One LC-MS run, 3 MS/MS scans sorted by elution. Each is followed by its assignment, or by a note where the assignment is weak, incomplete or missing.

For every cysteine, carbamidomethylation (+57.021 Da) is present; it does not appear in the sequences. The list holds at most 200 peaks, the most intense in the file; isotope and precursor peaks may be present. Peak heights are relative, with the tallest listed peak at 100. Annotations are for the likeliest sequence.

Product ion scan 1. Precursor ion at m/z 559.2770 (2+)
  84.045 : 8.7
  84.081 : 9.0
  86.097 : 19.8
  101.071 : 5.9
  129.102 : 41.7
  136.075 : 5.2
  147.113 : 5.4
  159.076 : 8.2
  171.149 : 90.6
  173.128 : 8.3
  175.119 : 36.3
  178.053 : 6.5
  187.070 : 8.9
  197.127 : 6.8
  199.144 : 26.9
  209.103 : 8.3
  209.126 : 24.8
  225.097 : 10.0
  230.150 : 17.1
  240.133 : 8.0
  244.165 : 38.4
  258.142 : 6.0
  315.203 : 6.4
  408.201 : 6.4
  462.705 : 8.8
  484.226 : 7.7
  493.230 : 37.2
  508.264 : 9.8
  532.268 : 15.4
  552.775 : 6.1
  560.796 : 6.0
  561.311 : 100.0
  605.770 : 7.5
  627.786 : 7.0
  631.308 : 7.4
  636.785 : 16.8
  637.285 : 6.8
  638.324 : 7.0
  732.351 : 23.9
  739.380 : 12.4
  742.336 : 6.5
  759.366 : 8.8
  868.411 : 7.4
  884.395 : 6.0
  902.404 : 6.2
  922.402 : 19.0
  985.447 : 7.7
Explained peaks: nothing assigned
Ranking: unknown

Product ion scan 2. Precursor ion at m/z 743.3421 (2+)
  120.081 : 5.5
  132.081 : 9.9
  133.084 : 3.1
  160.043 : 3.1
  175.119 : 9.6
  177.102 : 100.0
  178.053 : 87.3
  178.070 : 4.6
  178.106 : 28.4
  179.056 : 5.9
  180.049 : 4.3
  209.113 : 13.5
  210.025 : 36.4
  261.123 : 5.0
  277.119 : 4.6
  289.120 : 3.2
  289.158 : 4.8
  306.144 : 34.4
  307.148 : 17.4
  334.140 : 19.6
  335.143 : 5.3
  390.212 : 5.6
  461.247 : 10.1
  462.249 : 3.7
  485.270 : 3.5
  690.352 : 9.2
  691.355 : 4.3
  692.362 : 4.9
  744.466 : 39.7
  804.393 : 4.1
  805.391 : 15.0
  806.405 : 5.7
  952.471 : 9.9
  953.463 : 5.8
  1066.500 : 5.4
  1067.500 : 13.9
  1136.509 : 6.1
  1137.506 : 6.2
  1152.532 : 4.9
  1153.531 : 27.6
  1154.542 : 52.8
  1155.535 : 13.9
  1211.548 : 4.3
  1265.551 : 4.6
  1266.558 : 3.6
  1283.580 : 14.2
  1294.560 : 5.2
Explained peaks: nothing assigned
Ranking: no confident match

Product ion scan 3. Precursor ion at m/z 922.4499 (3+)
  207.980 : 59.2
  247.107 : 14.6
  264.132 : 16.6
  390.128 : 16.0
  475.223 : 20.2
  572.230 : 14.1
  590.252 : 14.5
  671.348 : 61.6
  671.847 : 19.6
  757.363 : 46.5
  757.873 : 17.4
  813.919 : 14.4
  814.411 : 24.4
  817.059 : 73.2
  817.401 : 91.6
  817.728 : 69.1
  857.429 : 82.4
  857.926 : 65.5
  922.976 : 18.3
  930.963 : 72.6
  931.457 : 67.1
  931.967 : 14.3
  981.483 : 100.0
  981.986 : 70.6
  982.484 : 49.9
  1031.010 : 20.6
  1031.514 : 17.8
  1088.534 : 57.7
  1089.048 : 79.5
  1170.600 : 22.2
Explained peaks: nothing assigned
Ranking: unidentified

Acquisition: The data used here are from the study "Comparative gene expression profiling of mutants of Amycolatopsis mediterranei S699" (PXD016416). Sample origin: Amycolatopsis mediterranei S699. Experimental condition: material: cells. Enzyme used for proteolysis: trypsin. Instrument of acquisition: Q Exactive.